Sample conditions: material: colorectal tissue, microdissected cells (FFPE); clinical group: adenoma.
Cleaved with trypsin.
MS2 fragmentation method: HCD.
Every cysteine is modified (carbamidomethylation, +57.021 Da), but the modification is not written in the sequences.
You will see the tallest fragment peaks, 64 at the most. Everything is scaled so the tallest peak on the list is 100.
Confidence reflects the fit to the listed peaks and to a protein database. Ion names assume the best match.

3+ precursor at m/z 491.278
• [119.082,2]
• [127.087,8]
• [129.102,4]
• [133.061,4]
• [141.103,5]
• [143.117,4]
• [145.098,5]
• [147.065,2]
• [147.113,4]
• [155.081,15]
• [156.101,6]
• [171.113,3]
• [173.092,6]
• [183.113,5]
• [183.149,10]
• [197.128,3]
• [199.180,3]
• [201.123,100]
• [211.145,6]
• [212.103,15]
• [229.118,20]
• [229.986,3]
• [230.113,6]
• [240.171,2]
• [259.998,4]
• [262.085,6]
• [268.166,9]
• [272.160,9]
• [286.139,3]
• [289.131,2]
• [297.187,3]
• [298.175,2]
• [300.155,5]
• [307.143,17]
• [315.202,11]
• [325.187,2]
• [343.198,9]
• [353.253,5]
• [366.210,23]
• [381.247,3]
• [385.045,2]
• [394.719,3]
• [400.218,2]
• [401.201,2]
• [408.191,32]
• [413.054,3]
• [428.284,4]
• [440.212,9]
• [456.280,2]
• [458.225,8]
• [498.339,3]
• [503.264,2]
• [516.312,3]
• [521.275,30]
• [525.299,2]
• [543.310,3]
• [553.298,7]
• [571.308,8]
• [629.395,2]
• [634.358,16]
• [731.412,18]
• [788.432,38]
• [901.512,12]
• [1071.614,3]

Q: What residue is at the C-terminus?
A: Lysine, K.

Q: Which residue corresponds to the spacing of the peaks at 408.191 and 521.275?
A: The separation is 113.084, consistent with leucine or isoleucine (L/I) at residue mass 113.084.

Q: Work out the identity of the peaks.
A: 147.113: y1 +K | 307.143: y2 +C | 408.191: y3 +T | 521.275: y4 +I | 634.358: y5 +L | 731.412: y6 +P | 366.210: y6++ | 788.432: y7 +G | 394.719: y7++ | 901.512: y8 +I | 1071.614: y10 +GL | 229.118: b2 +DI | 300.155: b3 +A | 401.201: b4 +T | 458.225: b5 +G | 571.308: b6 +L | 129.102: y1-H2O | 289.131: y2-H2O | 503.264: y4-H2O | 440.212: b5-H2O | 553.298: b6-H2O | 201.123: a2 | 272.160: a3 | 543.310: a6 | 127.087: internal GP-CO | 143.117: internal GL-CO | 145.098: internal AT-CO | 155.081: internal GP | 171.113: internal GL | 173.092: internal AT | 183.149: internal PL-CO | 211.145: internal PL | 212.103: internal ATG-H2O | 230.113: internal ATG | 262.085: internal TC | 268.166: internal IGP | 343.198: internal IATG | 381.247: internal LIGP

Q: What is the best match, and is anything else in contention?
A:
1) DIATGLIGPLITCK (near certain)

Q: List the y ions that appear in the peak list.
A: y1, y2, y3, y4, y5, y6, y7, y8 and y10.